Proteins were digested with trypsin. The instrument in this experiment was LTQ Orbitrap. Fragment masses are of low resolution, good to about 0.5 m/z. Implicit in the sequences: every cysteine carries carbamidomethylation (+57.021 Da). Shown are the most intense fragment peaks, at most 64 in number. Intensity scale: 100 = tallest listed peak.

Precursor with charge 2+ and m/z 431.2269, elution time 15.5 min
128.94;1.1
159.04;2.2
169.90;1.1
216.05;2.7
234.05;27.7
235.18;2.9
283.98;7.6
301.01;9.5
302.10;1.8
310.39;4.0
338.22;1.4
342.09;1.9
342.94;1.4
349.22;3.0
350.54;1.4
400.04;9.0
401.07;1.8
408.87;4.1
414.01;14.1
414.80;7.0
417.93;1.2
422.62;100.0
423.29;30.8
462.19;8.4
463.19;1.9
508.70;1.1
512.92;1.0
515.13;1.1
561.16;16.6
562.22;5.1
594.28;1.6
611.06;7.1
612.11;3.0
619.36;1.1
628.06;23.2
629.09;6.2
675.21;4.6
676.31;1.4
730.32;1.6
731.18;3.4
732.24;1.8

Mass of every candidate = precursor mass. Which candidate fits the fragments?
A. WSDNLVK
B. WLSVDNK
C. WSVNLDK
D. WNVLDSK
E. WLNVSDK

WNVLDSK, listed as D. The counts of b and y ions that match are 2 for A, 3 for B, 2 for C, 10 for D and 6 for E.

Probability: 0.99
Fragment annotation: {"234.05": "y2", "349.22": "y3", "462.19": "y4", "561.16": "y5", "675.21": "y6", "301.01": "b2", "400.04": "b3", "628.06": "b5", "216.05": "y2-H2O", "283.98": "b2-NH3", "611.06": "b5-NH3", "401.07": "b3 isotope", "463.19": "y4 isotope", "562.22": "y5 isotope", "612.11": "b5-NH3 isotope", "629.09": "b5 isotope", "676.31": "y6 isotope"}